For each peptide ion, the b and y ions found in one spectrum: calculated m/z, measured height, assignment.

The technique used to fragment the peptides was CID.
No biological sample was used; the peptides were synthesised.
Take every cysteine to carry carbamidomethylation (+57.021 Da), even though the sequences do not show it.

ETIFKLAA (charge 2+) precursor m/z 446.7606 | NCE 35
161.092; 26 (y2),
231.098; 7 (b2),
274.176; 18 (y3),
331.715; 21 (y6^2),
344.182; 16 (b3),
366.718; 3 (b6^2),
402.271; 100 (y4),
549.340; 68 (y5),
619.345; 6 (b5),
662.424; 24 (y6),
803.466; 7 (b7)

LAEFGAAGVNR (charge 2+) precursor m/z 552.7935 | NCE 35
175.119; 3 (y1),
185.128; 20 (b2),
289.162; 26 (y2),
314.171; 28 (b3),
388.230; 18 (y3),
396.212; 2 (y8^2),
445.252; 97 (y4),
461.239; 62 (b4),
496.251; 6 (y10^2),
516.289; 77 (y5),
518.261; 16 (b5),
587.326; 34 (y6),
589.298; 32 (b6),
644.347; 100 (y7),
660.335; 46 (b7),
717.357; 9 (b8),
791.416; 74 (y8),
816.425; 16 (b9),
920.458; 32 (y9),
930.468; 5 (b10),
991.496; 4 (y10)

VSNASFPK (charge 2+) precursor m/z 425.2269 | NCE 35
147.113; 1 (y1),
187.108; 31 (b2),
244.166; 14 (y2),
301.151; 5 (b3),
332.177; 8 (y6^2),
372.188; 13 (b4),
375.693; 19 (y7^2),
391.234; 10 (y3),
459.220; 2 (b5),
478.266; 29 (y4),
549.303; 23 (y5),
606.288; 5 (b6),
663.346; 100 (y6),
750.378; 43 (y7)